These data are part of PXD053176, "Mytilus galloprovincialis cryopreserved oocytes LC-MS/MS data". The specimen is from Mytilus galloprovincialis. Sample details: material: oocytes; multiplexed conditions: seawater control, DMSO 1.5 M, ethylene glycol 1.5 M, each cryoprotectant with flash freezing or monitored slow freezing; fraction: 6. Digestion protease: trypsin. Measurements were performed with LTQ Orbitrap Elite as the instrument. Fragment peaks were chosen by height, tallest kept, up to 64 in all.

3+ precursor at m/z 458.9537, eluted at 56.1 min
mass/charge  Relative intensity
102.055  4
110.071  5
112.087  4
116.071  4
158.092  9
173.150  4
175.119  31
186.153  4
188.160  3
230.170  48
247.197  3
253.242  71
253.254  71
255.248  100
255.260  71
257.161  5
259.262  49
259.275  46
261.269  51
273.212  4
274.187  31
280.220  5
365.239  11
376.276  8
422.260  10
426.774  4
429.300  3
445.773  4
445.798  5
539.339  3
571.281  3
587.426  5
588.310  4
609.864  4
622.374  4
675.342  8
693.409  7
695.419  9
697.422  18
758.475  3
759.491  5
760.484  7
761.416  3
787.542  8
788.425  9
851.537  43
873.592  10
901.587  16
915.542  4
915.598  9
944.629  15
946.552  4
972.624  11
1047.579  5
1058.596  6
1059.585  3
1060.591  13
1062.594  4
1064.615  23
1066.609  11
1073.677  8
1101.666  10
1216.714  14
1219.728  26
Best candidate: (tmt)-K(tmt)LSNAEVR [highly likely, 90%]
Mass error: -0.3 ppm
Intensity explained: 24%
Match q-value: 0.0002
From protein: Large ribosomal subunit protein mL39 (MGAL_10B003567, A0A8B6FKD2)
Protein's organism: Mytilus galloprovincialis
Order not shown by the fragments: none
Assignments: [(175.119, "y1"), (274.187, "y2"), (588.310, "y5"), (675.342, "y6"), (788.425, "y7"), (587.426, "b1"), (787.542, "b3"), (901.587, "b4"), (972.624, "b5"), (1101.666, "b6"), (158.092, "y1-NH3"), (257.161, "y2-NH3"), (571.281, "y5-NH3"), (873.592, "a4"), (944.629, "a5"), (1073.677, "a6"), (102.055, "Imm-E"), (112.087, "Imm-R-NH3"), (230.170, "tag ion")]